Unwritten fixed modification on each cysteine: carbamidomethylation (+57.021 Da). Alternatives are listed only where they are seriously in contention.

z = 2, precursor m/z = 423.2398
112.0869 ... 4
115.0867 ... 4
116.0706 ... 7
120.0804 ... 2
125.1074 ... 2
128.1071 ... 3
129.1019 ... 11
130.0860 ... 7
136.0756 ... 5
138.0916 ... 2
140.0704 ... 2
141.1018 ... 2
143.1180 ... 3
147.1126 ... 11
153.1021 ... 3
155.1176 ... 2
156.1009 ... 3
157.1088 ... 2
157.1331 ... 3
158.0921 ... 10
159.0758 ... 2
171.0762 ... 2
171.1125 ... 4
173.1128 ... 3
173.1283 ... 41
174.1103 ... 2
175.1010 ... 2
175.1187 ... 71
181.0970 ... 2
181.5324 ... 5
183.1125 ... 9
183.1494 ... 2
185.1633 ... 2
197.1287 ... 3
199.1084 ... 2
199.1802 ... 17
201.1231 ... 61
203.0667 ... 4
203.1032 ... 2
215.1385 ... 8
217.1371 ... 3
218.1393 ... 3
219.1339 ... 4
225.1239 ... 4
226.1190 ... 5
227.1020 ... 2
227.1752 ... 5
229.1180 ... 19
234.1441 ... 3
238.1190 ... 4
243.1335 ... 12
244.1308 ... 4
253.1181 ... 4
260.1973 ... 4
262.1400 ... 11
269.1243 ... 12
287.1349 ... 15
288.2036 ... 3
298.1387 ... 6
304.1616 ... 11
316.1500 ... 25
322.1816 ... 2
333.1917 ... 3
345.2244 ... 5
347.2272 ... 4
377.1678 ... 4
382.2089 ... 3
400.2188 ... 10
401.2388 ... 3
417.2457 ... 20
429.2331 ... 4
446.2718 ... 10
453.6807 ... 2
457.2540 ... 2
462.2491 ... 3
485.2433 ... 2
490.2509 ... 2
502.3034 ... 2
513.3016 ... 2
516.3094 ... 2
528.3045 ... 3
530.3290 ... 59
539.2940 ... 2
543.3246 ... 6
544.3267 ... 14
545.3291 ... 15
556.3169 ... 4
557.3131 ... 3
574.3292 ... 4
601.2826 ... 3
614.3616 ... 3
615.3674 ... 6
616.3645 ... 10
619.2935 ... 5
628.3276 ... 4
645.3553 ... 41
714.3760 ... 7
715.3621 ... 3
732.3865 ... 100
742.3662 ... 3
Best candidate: ISDLIER (0.99)
Formula: C36H64N10O13
Calculated mass: 844.4654 Da
Precursor mass error: -0.5 ppm
Cleavages seen: 6 of 6
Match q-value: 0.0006
Organism: Mus musculus
Measured neutral mass: 844.465 Da
Labelled peaks: y6+ at 732.39, y1+ at 175.12, b2+ at 201.12, y4+ at 530.33, y5+ at 645.36, a2+ at 173.13, b3+ at 316.15, y3+ at 417.25, internal-LI-CO at 199.18, y2-NH3+ at 287.13, internal-IE at 243.13, y2+ at 304.16, y1-NH3+ at 158.09, y3-NH3+ at 400.22, b2-H2O+ at 183.11, internal-IE-CO at 215.14, y6-H2O+ at 714.38, b3-H2O+ at 298.14, internal-LI at 227.18, y5-NH3+ at 628.33, internal-SD at 203.07, internal-IE-H2O at 225.12, imm(R-NH3) at 112.09, b4+ at 429.23, a4+ at 401.24, y6-NH3+ at 715.36, y4-NH3+ at 513.30, y1-H2O+ at 157.11
Likely co-fragmented peptide: DLAPTGIR (2+, m/z 421.74): b2+ at 229.12, y2+ at 288.20, y3+ at 345.22, y4+ at 446.27, y5+ at 543.32, y6+ at 614.36

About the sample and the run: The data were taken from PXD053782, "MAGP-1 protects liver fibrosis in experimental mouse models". Biological source: Mus musculus. Sample details: material: liver extracellular matrix scaffold; genotype: wild type (Mfap2+/+ littermate); treatment: carbon tetrachloride (CCl4) injection; time: 8 weeks of CCl4; extract: decellularized insoluble matrix, in-solution digest. Protease for the digest: trypsin. How were the spectra acquired? On LTQ Orbitrap Elite, using HCD.